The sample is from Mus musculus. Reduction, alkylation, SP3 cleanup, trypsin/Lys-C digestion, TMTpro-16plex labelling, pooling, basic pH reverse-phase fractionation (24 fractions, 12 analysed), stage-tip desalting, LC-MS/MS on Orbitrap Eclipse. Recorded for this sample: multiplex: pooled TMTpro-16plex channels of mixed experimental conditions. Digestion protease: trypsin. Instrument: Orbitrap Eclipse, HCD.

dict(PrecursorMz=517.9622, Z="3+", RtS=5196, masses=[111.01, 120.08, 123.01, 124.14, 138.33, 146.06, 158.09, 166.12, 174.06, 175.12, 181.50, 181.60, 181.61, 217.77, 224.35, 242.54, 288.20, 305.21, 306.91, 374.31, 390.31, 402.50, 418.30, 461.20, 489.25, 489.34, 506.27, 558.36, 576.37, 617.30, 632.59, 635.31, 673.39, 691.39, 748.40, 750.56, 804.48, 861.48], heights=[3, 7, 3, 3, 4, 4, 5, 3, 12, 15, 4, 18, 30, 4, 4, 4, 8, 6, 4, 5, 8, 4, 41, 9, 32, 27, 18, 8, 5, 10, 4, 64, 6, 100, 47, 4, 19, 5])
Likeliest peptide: (+304.21)-LASDLLEW(+31.99)IR
Confidence: strong
Competing matches: none found
Mods: a TMTpro tag on the N-terminus and dioxidation on W8
Molecular formula: C64[13C]7H115N15[15N]2O21
Calculated monoisotopic mass: 1550.8629 Da
Precursor error: +1.2 ppm
Explained intensity: 78%
Cleavages seen: 9 of 9
Neutral mass: 1550.865 Da
Stretches of unproven order: none
Fragment ions: {"158.09": "y1-NH3+", "175.12": "y1+", "288.20": "y2+", "305.21": "tag ion", "390.31": "a1+", "418.30": "b1+", "461.20": "int(LEW(+31.99))", "489.25": "y3-NH3+", "489.34": "b2+", "506.27": "y3+", "558.36": "b3-H2O+", "576.37": "b3+", "617.30": "y4-H2O+", "635.31": "y4+", "673.39": "b4-H2O+", "691.39": "b4+", "748.40": "y5+", "804.48": "b5+", "861.48": "y6+"}